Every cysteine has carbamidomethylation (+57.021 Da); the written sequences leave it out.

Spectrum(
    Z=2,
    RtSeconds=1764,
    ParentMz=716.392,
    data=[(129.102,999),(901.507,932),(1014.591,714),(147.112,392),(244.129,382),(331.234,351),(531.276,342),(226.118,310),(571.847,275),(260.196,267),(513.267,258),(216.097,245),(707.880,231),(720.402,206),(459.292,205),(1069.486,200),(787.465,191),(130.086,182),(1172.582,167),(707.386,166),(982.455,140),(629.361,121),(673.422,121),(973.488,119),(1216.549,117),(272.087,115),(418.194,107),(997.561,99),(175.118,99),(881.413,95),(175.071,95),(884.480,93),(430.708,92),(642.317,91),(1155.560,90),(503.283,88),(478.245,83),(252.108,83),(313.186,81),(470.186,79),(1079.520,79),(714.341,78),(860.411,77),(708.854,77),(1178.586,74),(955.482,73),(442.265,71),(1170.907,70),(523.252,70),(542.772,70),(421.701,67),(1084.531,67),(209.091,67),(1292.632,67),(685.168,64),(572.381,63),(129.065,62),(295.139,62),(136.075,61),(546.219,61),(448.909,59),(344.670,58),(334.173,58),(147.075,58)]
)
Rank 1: SSDKLNNTLQALK
Certainty: secure
Modifications: none; Calculated monoisotopic mass: 1430.7729 Da; Share of listed intensity explained: 74%; Cleavages seen: 11 of 12; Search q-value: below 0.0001; From protein: histidine kinase (Fjoh_0793, A5FLT9); Protein's organism: Flavobacterium johnsoniae; Neutral mass: 1430.769 Da; Residues the ladder does not order: none
Peak annotations: y1-H2O = 129.102, y1-NH3 = 130.086, a2 = 147.075, y1 = 147.112, b2 = 175.071, int DK = 244.129, y2 = 260.196, b3-H2O = 272.087, int LQA = 313.186, y3 = 331.234, b4 = 418.194, b8-H2O++ = 421.701, b8++ = 430.708, y4-NH3 = 442.265, y4 = 459.292, b9-H2O++ = 478.245, a5 = 503.283, b5-H2O = 513.267, b5 = 531.276, y10++ = 571.847, y5 = 572.381, y11++ = 629.361, y6 = 673.422, parent-H2O++ = 707.386, parent-NH3++ = 707.880, y7 = 787.465, b8 = 860.411, y8-NH3 = 884.480, y8 = 901.507, b9-H2O = 955.482, b9 = 973.488, y9-NH3 = 997.561, y9 = 1014.591, b10-NH3 = 1084.531, b11-NH3 = 1155.560, b11 = 1172.582
Likely also present: TNFSTSDNINYR (2+, m/z 716.33): y1 = 175.118, b2 = 216.097, y7 = 881.413, y8 = 982.455, y9 = 1069.486, y10 = 1216.549

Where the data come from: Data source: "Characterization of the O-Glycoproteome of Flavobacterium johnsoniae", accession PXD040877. The sample originates from Flavobacterium johnsoniae UW101. Conditions of this sample: strain: UW101; extract: SDS-PAGE gel bands, trypsin digest. Proteins were subjected to digestion with trypsin. The mass spectrometer used for acquisition was Orbitrap Fusion Lumos.